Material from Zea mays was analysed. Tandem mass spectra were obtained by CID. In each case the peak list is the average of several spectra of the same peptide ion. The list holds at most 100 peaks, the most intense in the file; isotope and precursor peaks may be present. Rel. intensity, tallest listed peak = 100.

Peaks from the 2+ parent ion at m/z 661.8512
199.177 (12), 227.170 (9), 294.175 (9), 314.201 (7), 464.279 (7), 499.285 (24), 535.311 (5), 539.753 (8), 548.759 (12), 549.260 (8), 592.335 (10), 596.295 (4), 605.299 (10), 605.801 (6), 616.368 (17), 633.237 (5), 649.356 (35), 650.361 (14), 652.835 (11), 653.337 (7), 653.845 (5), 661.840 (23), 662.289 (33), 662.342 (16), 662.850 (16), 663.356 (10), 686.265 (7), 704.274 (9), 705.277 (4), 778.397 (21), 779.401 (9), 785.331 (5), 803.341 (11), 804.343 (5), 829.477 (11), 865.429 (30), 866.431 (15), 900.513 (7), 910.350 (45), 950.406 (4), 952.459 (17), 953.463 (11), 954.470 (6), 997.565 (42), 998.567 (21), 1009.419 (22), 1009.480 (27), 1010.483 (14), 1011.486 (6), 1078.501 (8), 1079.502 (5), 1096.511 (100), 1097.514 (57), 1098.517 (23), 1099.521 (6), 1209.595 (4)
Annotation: y2 +FK = 294.175, y4 +AV = 464.279, y5 +A = 535.311, y6 +G = 592.335, y7 +G = 649.356, y8 +E = 778.397, y9 +S = 865.429, y10 +S = 952.459, y11 +G = 1009.480, y12 +S = 1096.511, y12(2+) = 548.759, y13 +I = 1209.595, y13(2+) = 605.299, b2 +LI = 227.170, b3 +S = 314.201, y12-18 = 1078.501, y12-18(2+) = 539.753, y13-18(2+) = 596.295, a2 = 199.177, p-18(2+) = 652.835, p(2+) = 661.840, y12(2+) 13C = 549.260, y13(2+) 13C = 605.801, y7 13C = 650.361, p-18(2+) 13C = 653.337, p-18(2+) 13C2 = 653.845, p(2+) 13C = 662.342, p(2+) 13C2 = 662.850, p(2+) 13C3 = 663.356, y8 13C = 779.401, y9 13C = 866.431, y10 13C = 953.463, y10 13C2 = 954.470, y11 13C = 1010.483, y11 13C2 = 1011.486, y12-18 13C = 1079.502, y12 13C = 1097.514, y12 13C2 = 1098.517, y12 13C3 = 1099.521
Candidates:
#1 LISGSSEGGAAVFK (99%)
Chemical formula: C58H95N15O20
Theoretical neutral mass: 1321.6878 Da
Explained intensity: 69%
Bond coverage: 11 of 13
Residues the ladder does not order: A11-V12, F13-K14